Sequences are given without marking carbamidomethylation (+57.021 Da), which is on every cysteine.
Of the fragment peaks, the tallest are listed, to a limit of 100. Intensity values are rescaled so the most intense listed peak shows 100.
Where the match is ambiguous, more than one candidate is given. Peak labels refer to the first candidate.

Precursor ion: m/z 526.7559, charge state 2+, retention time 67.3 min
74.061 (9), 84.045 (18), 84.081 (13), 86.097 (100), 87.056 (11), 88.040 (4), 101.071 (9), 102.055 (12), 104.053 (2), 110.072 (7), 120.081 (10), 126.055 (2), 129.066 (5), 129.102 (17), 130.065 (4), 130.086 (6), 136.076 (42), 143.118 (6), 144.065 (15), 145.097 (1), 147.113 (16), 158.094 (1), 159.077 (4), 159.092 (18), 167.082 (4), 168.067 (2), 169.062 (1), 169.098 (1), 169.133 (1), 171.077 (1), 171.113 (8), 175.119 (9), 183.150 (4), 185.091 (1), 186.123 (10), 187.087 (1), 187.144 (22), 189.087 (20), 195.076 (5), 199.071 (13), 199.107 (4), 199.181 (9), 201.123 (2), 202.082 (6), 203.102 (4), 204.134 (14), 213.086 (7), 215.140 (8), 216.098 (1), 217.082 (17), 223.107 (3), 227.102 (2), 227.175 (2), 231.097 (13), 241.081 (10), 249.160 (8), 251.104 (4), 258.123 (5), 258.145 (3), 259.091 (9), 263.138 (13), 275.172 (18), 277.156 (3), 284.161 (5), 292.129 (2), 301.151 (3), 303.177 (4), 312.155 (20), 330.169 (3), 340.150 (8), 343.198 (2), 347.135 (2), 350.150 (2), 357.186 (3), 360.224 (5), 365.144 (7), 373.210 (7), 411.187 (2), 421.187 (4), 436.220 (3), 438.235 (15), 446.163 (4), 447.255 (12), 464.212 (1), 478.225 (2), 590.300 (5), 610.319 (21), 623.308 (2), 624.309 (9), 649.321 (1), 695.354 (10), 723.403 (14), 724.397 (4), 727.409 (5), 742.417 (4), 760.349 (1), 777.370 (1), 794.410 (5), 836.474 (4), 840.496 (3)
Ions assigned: 84.05 -> Imm-E-H2O, 84.08 -> Imm-K-NH3, 102.06 -> a1, 129.10 -> y1-H2O, 130.09 -> y1-NH3, 136.08 -> Imm-Y, 147.11 -> y1, 159.09 -> Imm-W, 186.12 -> y2-H2O, 204.13 -> y2, 231.10 -> a2, 241.08 -> b2-H2O, 258.15 -> y3-NH3, 259.09 -> b2, 275.17 -> y3, 292.13 -> internal YAG, 330.17 -> a3, 340.15 -> b3-H2O, 411.19 -> b4-H2O, 421.19 -> internal AWY, 438.24 -> y4, 624.31 -> y5, 695.35 -> y6, 794.41 -> y7
Suggested sequence: EEVAWYAGK (99%)
PTMs: none
Error: -0.2 ppm
Protein's organism: Glycine max
Observed mass: 1051.497 Da

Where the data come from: Sample organism: Glycine max. Sample conditions: material: leaf; setting: growth chamber, vermiculite; time: 28 days after planting. The peptides come from proteins digested with trypsin. Data were collected on Q Exactive HF.